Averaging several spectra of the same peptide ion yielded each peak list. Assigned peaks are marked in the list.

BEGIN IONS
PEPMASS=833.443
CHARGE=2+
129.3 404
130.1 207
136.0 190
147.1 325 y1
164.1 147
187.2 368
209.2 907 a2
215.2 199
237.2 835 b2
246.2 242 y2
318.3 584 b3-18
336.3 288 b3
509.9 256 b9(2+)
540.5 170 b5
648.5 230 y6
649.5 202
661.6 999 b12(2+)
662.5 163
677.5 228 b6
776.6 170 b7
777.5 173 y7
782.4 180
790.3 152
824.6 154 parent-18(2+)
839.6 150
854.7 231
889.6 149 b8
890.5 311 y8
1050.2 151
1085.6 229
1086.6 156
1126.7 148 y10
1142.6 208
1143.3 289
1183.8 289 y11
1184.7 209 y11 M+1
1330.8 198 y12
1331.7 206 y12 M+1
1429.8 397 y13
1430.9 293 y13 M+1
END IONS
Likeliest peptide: HVVFGHVLEGMDVVK (confidence 0.99)
Chemical formula: C76H120N20O20S
Monoisotopic mass: 1664.8708 Da
Intensity explained: 68%
Bonds covered: 11 of 14

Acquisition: Taxon: Zea mays. The experiment used HCD for fragmentation. Fragment m/z values are accurate only to about 0.5.